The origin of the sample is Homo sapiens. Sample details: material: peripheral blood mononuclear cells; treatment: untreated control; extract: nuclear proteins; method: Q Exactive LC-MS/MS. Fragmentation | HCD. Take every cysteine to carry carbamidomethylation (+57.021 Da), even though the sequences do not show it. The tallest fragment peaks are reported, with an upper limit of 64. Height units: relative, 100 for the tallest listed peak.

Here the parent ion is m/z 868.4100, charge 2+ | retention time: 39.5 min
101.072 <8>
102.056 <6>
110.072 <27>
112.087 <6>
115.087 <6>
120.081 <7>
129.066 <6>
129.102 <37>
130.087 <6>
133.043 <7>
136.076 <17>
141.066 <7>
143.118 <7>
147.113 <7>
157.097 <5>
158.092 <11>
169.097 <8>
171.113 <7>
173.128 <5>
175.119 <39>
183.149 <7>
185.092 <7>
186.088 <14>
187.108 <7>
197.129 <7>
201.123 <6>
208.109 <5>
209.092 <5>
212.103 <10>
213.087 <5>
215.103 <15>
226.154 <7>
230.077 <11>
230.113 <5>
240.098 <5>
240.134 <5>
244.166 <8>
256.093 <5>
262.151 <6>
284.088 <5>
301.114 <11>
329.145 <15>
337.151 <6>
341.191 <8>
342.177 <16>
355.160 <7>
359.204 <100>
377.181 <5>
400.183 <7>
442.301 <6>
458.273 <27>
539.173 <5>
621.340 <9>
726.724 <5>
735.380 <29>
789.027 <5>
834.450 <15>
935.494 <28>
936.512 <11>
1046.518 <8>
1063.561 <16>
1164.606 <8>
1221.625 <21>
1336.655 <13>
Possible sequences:
#1 VDNADGTQTVNYVPSR | strong, 90%
Mods: none
Share of listed intensity explained: 68%
Cleavages seen: 14 of 15
Organism: Homo sapiens
Neutral mass: 1734.805 Da
Order not shown by the fragments: V1-D2
Identified fragments:
101.072 <8> = imm Q
102.056 <6> = ?
110.072 <27> = ?
112.087 <6> = imm R-NH3
115.087 <6> = ?
120.081 <7> = ?
129.066 <6> = ?
129.102 <37> = ?
130.087 <6> = ?
133.043 <7> = ?
136.076 <17> = imm Y
141.066 <7> = ?
143.118 <7> = ?
147.113 <7> = ?
157.097 <5> = int. PS-CO
158.092 <11> = y1-NH3+
169.097 <8> = ?
171.113 <7> = ?
173.128 <5> = int. TV-CO
175.119 <39> = y1+
183.149 <7> = ?
185.092 <7> = int. PS
186.088 <14> = int. NA
187.108 <7> = a2+
197.129 <7> = int. VP
201.123 <6> = int. TV
208.109 <5> = ?
209.092 <5> = ?
212.103 <10> = int. TQ-H2O
213.087 <5> = ?
215.103 <15> = b2+
226.154 <7> = ?
230.077 <11> = int. DN
230.113 <5> = int. TQ
240.098 <5> = ?
240.134 <5> = ?
244.166 <8> = ?
256.093 <5> = ?
262.151 <6> = y2+
284.088 <5> = ?
301.114 <11> = int. DNA
329.145 <15> = b3+
337.151 <6> = ?
341.191 <8> = y3-H2O+
342.177 <16> = y3-NH3+
355.160 <7> = ?
359.204 <100> = y3+
377.181 <5> = int. VNY
400.183 <7> = b4+
442.301 <6> = ?
458.273 <27> = y4+
539.173 <5> = ?
621.340 <9> = y5+
726.724 <5> = ?
735.380 <29> = y6+
789.027 <5> = ?
834.450 <15> = y7+
935.494 <28> = y8+
936.512 <11> = ?
1046.518 <8> = y9-NH3+
1063.561 <16> = y9+
1164.606 <8> = y10+
1221.625 <21> = y11+
1336.655 <13> = y12+